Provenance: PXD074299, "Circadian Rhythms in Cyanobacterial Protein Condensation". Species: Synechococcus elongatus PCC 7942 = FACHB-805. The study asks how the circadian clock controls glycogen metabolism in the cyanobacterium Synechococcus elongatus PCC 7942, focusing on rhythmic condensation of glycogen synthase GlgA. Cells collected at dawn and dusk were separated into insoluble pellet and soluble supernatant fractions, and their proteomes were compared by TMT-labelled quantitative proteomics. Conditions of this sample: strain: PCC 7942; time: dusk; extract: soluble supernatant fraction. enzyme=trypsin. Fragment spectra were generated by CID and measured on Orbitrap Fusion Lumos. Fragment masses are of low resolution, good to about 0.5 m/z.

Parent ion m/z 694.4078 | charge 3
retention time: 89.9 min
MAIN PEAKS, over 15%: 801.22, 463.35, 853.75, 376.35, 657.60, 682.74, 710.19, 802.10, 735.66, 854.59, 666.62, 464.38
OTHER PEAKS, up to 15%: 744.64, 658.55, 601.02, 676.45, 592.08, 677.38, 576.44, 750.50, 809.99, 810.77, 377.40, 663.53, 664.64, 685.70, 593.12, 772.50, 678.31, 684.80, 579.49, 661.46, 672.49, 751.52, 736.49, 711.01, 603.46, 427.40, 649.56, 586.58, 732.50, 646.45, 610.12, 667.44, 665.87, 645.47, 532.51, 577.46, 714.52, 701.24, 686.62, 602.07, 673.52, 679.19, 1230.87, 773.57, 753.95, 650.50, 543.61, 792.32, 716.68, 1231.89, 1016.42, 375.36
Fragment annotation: 376.35 = y1 +K[+229.1629], 463.35 = y2 +S, 576.44 = y3 +L, 663.53 = y4 +S, 750.50 = y5 +S, 772.50 = b5, 666.62 = b10^2, 710.19 = b11^2 +S, 809.99 = b13^2 +SL, 853.75 = b14^2 +S, 645.47 = y4-H2O, 732.50 = y5-H2O, 601.02 = b9-H2O^2, 657.60 = b10-H2O^2, 744.64 = b12-H2O^2, 801.22 = b13-H2O^2, 377.40 = y1 13C, 464.38 = y2 13C, 577.46 = y3 13C, 751.52 = y5 13C, 773.57 = b5 13C
Sequence: [+229.1629]-VVLC[+57.0215]APFTTLSSLSK[+229.1629] (0.99)
Mods: a TMT 6/10/11-plex tag on the N-terminus, carbamidomethylation on C4 and a TMT 6/10/11-plex tag on K15
Chemical formula: C89[13C]8H163N19[15N]2O26S
Error: +0.4 ppm
Explained intensity: 64%
Bond coverage: 6 of 14
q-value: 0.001
Precursor neutral mass: 2080.202 Da
Residues the ladder does not order: V1-A5, P6-L10